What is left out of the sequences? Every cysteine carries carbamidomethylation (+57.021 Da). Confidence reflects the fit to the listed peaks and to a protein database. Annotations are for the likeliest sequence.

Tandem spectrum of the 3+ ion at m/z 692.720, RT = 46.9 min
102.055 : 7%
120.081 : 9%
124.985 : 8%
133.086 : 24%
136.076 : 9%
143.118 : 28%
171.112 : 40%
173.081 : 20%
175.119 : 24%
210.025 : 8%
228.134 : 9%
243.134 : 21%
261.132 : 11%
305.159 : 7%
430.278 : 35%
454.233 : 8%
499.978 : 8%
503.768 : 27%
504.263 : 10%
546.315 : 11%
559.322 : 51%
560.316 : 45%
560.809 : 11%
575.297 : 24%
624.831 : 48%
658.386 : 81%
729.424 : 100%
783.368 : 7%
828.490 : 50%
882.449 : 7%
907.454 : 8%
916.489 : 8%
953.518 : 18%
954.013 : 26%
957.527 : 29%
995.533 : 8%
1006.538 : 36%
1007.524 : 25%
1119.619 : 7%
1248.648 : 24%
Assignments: 175.119 -> y1 | 430.278 -> y4 | 559.322 -> y5 | 658.386 -> y6 | 729.424 -> y7 | 828.490 -> y8 | 957.527 -> y9 | 953.518 -> y18++ | 171.112 -> b2 | 228.134 -> b3 | 1006.538 -> b10 | 503.768 -> b10++ | 1119.619 -> b11 | 560.316 -> b11++ | 1248.648 -> b12 | 624.831 -> b12++ | 916.489 -> y17-NH3++ | 143.118 -> a2 | 243.134 -> LE internal | 102.055 -> Imm-E | 954.013 -> y18++ 13C
Peptide call: VAGPGREPLELEVAVEALAR
Conf.: 0.99
Taxon: Homo sapiens
Precursor neutral mass: 2075.138 Da
Residues whose order the peaks leave open: V1-A2, P4-E10, A17-A19

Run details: The biological material was derived from Homo sapiens. Conditions of this sample: strain: HUVEC; material: endothelial cell lysate immunoprecipitate; genotype: p130Cas 15F mutant overexpression; treatment: untreated; time: 0 min; extract: p130Cas IP; method: nanoLC-MS/MS Q Exactive, label-free DDA. Fragment ions were generated by HCD.